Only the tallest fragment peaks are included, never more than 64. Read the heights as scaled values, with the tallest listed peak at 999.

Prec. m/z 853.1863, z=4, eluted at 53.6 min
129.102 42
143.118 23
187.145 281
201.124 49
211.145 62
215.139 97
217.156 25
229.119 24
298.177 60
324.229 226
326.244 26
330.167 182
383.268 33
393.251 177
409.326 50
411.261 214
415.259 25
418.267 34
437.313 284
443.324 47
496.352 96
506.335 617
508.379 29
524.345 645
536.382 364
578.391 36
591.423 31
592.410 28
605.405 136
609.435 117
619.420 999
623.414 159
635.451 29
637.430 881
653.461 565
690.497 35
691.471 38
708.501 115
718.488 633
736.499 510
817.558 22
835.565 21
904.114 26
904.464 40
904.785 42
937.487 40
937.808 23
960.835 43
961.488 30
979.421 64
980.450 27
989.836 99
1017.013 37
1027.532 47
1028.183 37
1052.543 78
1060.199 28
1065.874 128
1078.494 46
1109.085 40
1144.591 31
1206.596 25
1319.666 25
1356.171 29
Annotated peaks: -
Peptide: not identified
Observed mass: 3408.716 Da

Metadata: The study covers Nitratidesulfovibrio vulgaris str. Hildenborough and Methanococcus maripaludis S2. Experimental condition: treatment: monoculture; material: whole cells; medium: CCMA medium, anaerobic, 37 °C; time: stationary phase. The enzyme used for digestion was trypsin. Precursors were fragmented using HCD; instrument: Orbitrap Exploris 480.